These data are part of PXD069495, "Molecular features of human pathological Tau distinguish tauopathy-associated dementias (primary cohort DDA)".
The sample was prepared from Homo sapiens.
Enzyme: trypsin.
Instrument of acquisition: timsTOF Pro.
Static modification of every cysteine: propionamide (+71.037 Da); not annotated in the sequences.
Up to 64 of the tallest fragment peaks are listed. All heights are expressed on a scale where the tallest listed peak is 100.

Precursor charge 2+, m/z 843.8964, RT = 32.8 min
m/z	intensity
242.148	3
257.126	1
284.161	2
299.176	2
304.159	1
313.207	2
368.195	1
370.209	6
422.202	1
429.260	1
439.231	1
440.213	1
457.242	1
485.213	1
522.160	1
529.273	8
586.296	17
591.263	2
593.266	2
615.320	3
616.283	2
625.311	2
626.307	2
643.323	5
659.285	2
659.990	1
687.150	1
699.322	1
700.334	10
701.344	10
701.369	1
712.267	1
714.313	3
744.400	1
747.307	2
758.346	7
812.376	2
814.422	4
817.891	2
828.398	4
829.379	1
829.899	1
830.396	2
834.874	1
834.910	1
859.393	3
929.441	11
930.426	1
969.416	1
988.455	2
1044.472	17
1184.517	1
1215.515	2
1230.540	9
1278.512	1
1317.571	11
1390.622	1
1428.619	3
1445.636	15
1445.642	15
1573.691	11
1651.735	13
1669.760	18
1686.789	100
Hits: {"LQGASWDTQNGPQER": "99%"}
Precursor mass error: +1.5 ppm
Share of listed intensity explained: 71%
Cleavages seen: 12 of 14
Protein: Membrane protein MLC1 (MLC1, Q15049)
Position in protein: 335-349
Protein's organism: Homo sapiens
Matched peaks:
242.148	b2
257.126	internal-QGA
299.176	b3
304.159	y2
370.209	b4
439.231	b5-H2O
440.213	b5-NH3
457.242	b5
529.273	y4
586.296	y5
615.320	a6
625.311	b6-H2O
643.323	b6
659.285	y11(2+)
700.334	y6
714.313	y13-H2O(2+)
758.346	b7
828.398	y7
834.874	p-H2O(2+)
859.393	b8
929.441	y8
1044.472	y9
1230.540	y10
1317.571	y11
1428.619	y13-NH3
1445.642	y13
1573.691	y14
1686.789	p